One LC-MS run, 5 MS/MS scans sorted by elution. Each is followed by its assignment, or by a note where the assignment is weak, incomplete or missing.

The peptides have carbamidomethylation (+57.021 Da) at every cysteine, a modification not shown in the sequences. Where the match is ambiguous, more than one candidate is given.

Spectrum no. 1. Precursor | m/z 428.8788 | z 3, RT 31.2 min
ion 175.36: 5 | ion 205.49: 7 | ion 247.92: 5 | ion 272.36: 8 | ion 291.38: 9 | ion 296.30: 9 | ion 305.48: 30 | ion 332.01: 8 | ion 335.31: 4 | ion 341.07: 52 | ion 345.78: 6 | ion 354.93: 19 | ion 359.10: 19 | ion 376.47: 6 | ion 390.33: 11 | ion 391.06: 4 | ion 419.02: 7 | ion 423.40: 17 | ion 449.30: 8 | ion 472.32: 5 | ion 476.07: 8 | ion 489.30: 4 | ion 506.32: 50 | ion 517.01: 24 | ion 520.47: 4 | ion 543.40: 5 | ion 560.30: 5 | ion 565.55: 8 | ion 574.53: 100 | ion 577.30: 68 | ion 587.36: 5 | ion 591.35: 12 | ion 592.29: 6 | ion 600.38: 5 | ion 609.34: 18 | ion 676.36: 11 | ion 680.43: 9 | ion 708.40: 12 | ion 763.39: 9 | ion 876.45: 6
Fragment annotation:
335.31  y(2)
449.30  y(3)
506.32  y(4)
577.30  y(5)
676.36  y(6)
763.39  y(7)
876.45  y(8)
517.01  y(9)²⁺
574.53  y(10)²⁺
609.34  b(5)
305.48  b(5)²⁺
708.40  b(6)
354.93  b(6)²⁺
390.33  b(7)²⁺
419.02  b(8)²⁺
476.07  b(9)²⁺
489.30  y(4)-NH3
560.30  y(5)-NH3
565.55  y(10)-H2O²⁺
591.35  b(5)-H2O
296.30  b(5)-H2O²⁺
345.78  b(6)-H2O²⁺
680.43  a(6)
Interpretation: HDRLSVAGNCR
Assignment confidence: almost certain, 99%
Other possibilities: n/a
Calculated mass: 1283.6153 Da
Bond coverage: 9 of 10
Specificity: one end was not made by the enzyme

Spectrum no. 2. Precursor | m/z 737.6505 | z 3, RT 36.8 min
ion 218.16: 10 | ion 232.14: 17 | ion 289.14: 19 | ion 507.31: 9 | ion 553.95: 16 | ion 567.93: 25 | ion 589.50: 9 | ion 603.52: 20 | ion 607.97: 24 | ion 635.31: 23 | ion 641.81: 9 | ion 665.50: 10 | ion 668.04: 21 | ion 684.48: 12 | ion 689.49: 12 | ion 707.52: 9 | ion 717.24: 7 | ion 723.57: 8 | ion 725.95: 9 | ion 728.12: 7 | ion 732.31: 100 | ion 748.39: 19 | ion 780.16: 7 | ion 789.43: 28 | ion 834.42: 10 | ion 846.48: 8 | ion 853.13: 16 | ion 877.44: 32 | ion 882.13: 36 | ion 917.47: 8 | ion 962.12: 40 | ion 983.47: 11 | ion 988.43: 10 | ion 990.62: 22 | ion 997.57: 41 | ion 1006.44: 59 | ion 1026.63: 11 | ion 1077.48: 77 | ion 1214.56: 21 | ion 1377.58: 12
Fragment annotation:
232.14  y(2)
507.31  y(4)
635.31  y(5)
748.39  y(6)
877.44  y(7)
1006.44  y(8)
1077.48  y(9)
1214.56  y(10)
607.97  y(10)²⁺
1377.58  y(11)
689.49  y(11)²⁺
882.13  y(15)²⁺
962.12  y(16)²⁺
641.81  y(16)³⁺
997.57  y(17)²⁺
665.50  y(17)³⁺
684.48  y(18)³⁺
218.16  b(2)
289.14  b(3)
834.42  b(8)
567.93  b(10)²⁺
603.52  b(11)²⁺
668.04  b(12)²⁺
732.31  b(13)²⁺
853.13  b(15)²⁺
990.62  b(17)²⁺
717.24  b(7)-H2O
723.57  b(13)-H2O²⁺
988.43  y(8)-H2O or y(17)-H2O²⁺
Interpretation: CGACGKTVYHAEEIQCN[+0.9840]GR
Assignment confidence: almost certain, 99%
Other possibilities: n/a
Calculated mass: 2209.9303 Da
Bond coverage: 13 of 18

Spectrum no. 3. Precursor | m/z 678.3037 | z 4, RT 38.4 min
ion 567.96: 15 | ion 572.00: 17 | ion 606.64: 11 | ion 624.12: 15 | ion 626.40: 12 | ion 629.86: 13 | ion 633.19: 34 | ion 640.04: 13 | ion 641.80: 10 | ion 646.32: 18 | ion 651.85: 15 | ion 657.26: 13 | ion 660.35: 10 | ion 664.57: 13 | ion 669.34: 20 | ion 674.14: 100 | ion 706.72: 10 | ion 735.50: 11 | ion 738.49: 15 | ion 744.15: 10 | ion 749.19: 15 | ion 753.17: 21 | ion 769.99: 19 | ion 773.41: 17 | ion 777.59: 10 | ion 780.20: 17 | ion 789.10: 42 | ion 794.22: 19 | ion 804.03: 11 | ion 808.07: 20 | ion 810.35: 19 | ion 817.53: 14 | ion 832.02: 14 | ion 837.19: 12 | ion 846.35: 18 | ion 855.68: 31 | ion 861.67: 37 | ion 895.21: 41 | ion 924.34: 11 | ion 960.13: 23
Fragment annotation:
846.35  y(7)
855.68  b(22)³⁺
567.96  b(10)²⁺ or y(9)²⁺
789.10  y(13)²⁺ or b(14)²⁺
Interpretation: CGACGKTVYHAEEIQCN[+0.9840]GRSFHK
Assignment confidence: more likely than not, 70%
Other possibilities: CGACGKTVYHAEEIQ[+0.9840]CNGRSFHK [less likely, 10%]; another sequence or form [less likely, 20%]
Too few site-determining ions to place the modification firmly.

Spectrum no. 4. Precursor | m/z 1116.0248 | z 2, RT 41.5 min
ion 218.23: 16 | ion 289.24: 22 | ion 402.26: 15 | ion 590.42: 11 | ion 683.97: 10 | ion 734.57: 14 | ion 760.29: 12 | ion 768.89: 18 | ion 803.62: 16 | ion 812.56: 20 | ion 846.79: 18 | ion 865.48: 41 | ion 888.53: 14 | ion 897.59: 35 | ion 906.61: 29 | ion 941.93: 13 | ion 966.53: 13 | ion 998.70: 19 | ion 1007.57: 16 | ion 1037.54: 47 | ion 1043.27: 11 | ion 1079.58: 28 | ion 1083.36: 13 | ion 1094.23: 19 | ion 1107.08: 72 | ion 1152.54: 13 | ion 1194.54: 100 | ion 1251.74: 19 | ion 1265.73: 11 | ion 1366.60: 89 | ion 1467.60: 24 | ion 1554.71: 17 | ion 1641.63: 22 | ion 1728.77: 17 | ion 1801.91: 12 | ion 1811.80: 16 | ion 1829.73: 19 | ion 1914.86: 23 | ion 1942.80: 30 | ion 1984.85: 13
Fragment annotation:
218.23  y(2)
289.24  y(3)
402.26  y(4)
590.42  y(6)
1037.54  y(11)
1152.54  y(12)
1265.73  y(13)
941.93  y(19)²⁺
966.53  b(9)
1079.58  b(10)
1194.54  b(11)
1251.74  b(12)
1467.60  b(14)
734.57  b(14)²⁺
1554.71  b(15)
1641.63  b(16)
1728.77  b(17)
1829.73  b(18)
1942.80  b(19)
1007.57  b(20)²⁺
1043.27  b(21)²⁺
1811.80  b(18)-H2O
1914.86  a(19)
683.97  y(14)²⁺ or b(13)²⁺
865.48  y(9) or b(8)
1366.60  y(14) or b(13)
1107.08  precursor-H2O²⁺
Interpretation: SFNSGSRETLN[+0.9840]GDTSSSTLAAK
Assignment confidence: almost certain, 99%
Other possibilities: n/a
Calculated mass: 2230.0349 Da
Bond coverage: 13 of 21

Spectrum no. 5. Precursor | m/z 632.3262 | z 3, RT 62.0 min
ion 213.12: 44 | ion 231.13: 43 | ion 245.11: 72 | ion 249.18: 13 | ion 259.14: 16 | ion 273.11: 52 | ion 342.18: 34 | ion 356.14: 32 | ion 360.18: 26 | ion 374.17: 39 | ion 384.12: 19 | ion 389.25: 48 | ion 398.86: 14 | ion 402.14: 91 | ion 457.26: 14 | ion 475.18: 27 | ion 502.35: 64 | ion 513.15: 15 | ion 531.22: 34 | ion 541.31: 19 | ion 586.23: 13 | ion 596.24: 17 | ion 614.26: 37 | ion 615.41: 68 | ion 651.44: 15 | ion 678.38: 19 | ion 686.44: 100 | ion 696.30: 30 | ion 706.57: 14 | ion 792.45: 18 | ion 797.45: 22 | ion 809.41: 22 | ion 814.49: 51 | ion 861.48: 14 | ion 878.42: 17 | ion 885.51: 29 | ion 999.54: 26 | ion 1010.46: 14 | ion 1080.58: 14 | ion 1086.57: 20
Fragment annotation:
389.25  y(4)
502.35  y(5)
615.41  y(6)
686.44  y(7)
814.49  y(8)
885.51  y(9)
999.54  y(10)
1086.57  y(11)
249.18  b(2)
696.30  b(6)
809.41  b(7)
1010.46  b(9)
541.31  b(10)²⁺
797.45  y(8)-NH3
231.13  b(2)-H2O
360.18  b(3)-H2O
678.38  b(6)-H2O
792.45  b(7)-NH3
878.42  b(8)-H2O
596.24  b(11)-H2O²⁺
Interpretation: FTEFGNLSNAQAILGNAK
Assignment confidence: almost certain, 99%
Other possibilities: n/a
Calculated mass: 1893.9585 Da
Bond coverage: 10 of 17
Specificity: one end was not made by the enzyme

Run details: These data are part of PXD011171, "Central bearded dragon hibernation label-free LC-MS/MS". organism=Pogona vitticeps. Tissue homogenized in RIPA buffer with protease inhibitors, trypsin digestion, nanoLC C18 60 min gradient, Orbitrap Fusion Lumos positive DDA, HCD with ion-trap MS2, label-free quantification, Mascot search. Peptides were produced with trypsin as the protease. The peptides were measured on Orbitrap Fusion Lumos. The fragment scans are low resolution (about ±0.5 m/z).